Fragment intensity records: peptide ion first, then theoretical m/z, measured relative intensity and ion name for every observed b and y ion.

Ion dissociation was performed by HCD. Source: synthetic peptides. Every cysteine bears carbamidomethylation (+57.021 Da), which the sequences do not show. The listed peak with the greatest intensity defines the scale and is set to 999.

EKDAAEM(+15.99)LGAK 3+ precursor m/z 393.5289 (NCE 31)
147.113	641	y1+
218.150	295	y2+
258.145	102	b2+
275.171	999	y3+
373.172	77	b3+
388.255	884	y4+
444.209	56	b4+
515.246	86	b5+
535.291	281	y5+
644.289	95	b6+
664.333	119	y6+
735.371	24	y7+

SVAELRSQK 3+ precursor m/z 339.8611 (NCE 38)
147.113	494	y1+
187.108	347	b2+
258.145	171	b3+
275.171	76	y2+
316.198	95	y5++
362.203	244	y3+
380.719	131	y6++
518.305	348	y4+
631.389	999	y5+
743.405	396	b7+
760.431	653	y6+
831.468	181	y7+

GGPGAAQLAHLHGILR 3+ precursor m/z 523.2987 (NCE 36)
115.050	52	b2+
175.119	223	y1+
212.103	104	b3+
269.124	121	b4+
288.203	76	y2+
298.187	160	y5++
340.162	119	b5+
354.729	69	y6++
401.287	47	y3+
411.199	26	b6+
423.259	307	y7++
458.309	491	y4+
458.777	212	y8++
515.319	228	y9++
579.349	133	y10++
595.367	872	y5+
614.867	509	y11++
650.386	300	y12++
678.897	999	y13++
708.452	561	y6+
727.423	72	y14++
845.510	509	y7+
916.548	463	y8+
1029.632	200	y9+
1157.690	26	y10+
1228.727	9	y11+

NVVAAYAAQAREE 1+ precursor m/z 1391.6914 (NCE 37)
214.119	999	b2+
313.187	885	b3+
384.224	820	b4+
433.204	129	y3+
455.261	565	b5+
504.241	216	y4+
618.325	226	b6+
632.300	93	y5+
689.362	131	b7+
774.374	142	y7+
1115.596	89	b11+

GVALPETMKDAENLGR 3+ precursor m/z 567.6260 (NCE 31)
157.097	152	b2+
175.119	10	y1+
228.134	286	b3+
232.140	16	y2+
341.218	24	b4+
345.224	6	y3+
451.738	29	y8++
459.267	31	y4+
517.258	12	y9++
567.314	28	b6+
567.782	92	y10++
588.310	28	y5+
632.304	65	y11++
659.347	69	y6+
680.830	999	y12++
737.372	97	y13++
763.880	5	b15++
772.891	208	y14++
774.374	141	y7+
822.425	5	y15++
902.469	91	y8+
1033.510	48	y9+
1134.557	66	y10+
1263.600	19	y11+
1360.653	24	y12+

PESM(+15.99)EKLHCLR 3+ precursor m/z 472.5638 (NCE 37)
175.119	305	y1+
227.103	194	b2+
288.203	121	y2+
293.150	266	y4++
314.135	70	b3+
349.692	67	y5++
413.739	113	y6++
448.234	527	y3+
461.170	21	b4+
478.261	63	y7++
551.778	29	y8++
585.293	999	y4+
590.213	17	b5+
595.294	120	y9++
659.816	62	y10++
698.377	634	y5+
718.308	17	b6+
826.472	211	y6+
955.514	179	y7+

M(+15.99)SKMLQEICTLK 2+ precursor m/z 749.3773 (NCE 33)
147.113	478	y1+
235.075	227	b2+
260.197	300	y2+
361.245	303	y3+
363.170	201	b3+
432.701	234	b7++
446.234	45	y7++
489.243	60	b8++
494.210	413	b4+
521.275	647	y4+
607.294	195	b5+
632.344	249	y10++
634.359	329	y5+
675.860	198	y11++
735.353	62	b6+
763.402	427	y6+
864.395	301	b7+
891.460	605	y7+
977.479	149	b8+
1004.544	999	y8+
1135.585	928	y9+
1137.510	44	b9+
1238.558	56	b10+
1263.680	153	y10+
1350.712	50	y11+